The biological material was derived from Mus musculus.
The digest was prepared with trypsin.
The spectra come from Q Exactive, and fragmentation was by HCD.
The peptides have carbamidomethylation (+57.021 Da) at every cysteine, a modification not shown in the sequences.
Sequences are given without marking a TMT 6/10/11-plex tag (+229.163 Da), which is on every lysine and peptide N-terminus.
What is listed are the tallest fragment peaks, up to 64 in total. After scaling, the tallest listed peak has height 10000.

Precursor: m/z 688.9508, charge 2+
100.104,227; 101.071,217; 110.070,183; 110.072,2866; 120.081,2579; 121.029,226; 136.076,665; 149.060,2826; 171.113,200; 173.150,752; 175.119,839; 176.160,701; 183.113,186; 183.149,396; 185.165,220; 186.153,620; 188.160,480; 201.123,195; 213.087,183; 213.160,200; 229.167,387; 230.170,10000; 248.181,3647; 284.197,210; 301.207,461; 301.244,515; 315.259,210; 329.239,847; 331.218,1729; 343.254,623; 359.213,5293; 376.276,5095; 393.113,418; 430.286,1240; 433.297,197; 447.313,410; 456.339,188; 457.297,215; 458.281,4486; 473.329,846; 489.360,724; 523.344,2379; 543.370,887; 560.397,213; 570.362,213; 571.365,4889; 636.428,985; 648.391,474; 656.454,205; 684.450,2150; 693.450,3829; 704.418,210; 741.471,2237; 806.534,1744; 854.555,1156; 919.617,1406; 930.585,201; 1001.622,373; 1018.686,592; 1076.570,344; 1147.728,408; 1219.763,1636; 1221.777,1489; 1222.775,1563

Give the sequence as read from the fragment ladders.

Precursor m/z = 688.9508, charge = 2+, neutral mass = 1375.887 Da.

y ions: C-terminus first, starting mass water plus a proton (19.018):
y1 376.276: +357.258 = K(+229.16)
y2 523.344: +147.068 = F
y3 636.428: +113.084 = L/I
y4 693.450: +57.022 = G
y5 806.534: +113.084 = L/I
y6 919.617: +113.083 = L/I
y7 1018.686: +99.069 = V
Remaining mass between the last y ion and MH+: 358.21 = E with the terminal +229.16

b series, read from the N-terminus, beginning at a proton (1.007):
b1 359.213: +358.206 = E with the terminal +229.16
b2 458.281: +99.068 = V
b3 571.365: +113.084 = L/I
b4 684.450: +113.085 = L/I
b5 741.471: +57.021 = G
b6 854.555: +113.084 = L/I
b7 1001.622: +147.067 = F
Whole peptide (MH+, less water) minus the last b ion: 357.26 = K(+229.16)

Assigned peptide EVLIGLFK, theoretical mass 1375.884 Da. The ladders do not distinguish L from I.

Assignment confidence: 0.99
Peak labels:
* 230.170 = whole tag
* 359.213 = b1
* 376.276 = y1
* 571.365 = b3
* 458.281 = b2
* 693.450 = y4
* 120.081 = imm(F)
* 523.344 = y2
* 741.471 = b5
* 684.450 = b4
* 806.534 = y5
* 331.218 = a1
* 919.617 = y6
* 430.286 = a2
* 854.555 = b6
* 636.428 = y3
* 543.370 = a3
* 1018.686 = y7
* 1001.622 = b7
* 185.165 = VL-CO internal
* 284.197 = LIG internal
* 656.454 = a4
* 171.113 = IG internal
* 213.160 = VL internal